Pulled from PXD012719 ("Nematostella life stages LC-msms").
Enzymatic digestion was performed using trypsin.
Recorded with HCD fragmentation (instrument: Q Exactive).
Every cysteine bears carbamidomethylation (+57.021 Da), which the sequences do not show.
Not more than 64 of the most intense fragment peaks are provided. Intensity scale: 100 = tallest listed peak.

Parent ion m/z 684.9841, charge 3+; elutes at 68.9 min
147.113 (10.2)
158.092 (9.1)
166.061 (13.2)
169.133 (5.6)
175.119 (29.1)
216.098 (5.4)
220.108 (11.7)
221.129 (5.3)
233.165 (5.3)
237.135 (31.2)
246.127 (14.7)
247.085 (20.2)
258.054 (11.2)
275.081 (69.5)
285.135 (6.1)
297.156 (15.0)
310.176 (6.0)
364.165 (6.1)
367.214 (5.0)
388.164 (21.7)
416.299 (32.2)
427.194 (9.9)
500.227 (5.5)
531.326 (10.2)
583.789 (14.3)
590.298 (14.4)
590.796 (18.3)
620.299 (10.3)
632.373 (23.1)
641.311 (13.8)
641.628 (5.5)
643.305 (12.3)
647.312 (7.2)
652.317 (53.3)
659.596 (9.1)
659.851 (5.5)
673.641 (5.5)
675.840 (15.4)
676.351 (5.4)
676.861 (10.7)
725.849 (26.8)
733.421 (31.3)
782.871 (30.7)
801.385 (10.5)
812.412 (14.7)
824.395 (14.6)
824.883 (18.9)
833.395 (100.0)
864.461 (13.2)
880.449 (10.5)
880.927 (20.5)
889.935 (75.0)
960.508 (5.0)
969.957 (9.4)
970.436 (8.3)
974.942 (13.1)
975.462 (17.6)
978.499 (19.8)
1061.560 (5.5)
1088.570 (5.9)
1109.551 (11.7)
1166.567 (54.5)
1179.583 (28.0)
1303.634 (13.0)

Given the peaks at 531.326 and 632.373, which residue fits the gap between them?
Gap 101.047: threonine (T), residue mass 101.048.

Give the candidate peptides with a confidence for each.
NCLTNFHGMNMTTDKLR (prob. 99%)

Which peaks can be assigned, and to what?
y_1 175.119
y_3 416.299
y_4 531.326
y_5 632.373
y_6 733.421
y_6(2+) 367.214
y_7 864.461
y_8 978.499
y_9 1109.551
y_10 1166.567
y_10(2+) 583.789
y_11 1303.634
y_11(2+) 652.317
y_12(2+) 725.849
y_13(2+) 782.871
y_14(2+) 833.395
y_15(2+) 889.935
y_16(2+) 969.957
b_2 275.081
b_3 388.164
y_1-NH3 158.092
y_11-H2O(2+) 643.305
y_14-H2O(2+) 824.395
y_14-NH3(2+) 824.883
y_15-H2O(2+) 880.927
b_2-NH3 258.054
a_2 247.085
internal-TN 216.098
internal-FH 285.135
internal-TNFH 500.227

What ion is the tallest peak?
The peak at m/z 833.395 is y_14(2+): the last 14 residues (TNFHGMNMTTDKLR), charge 2+.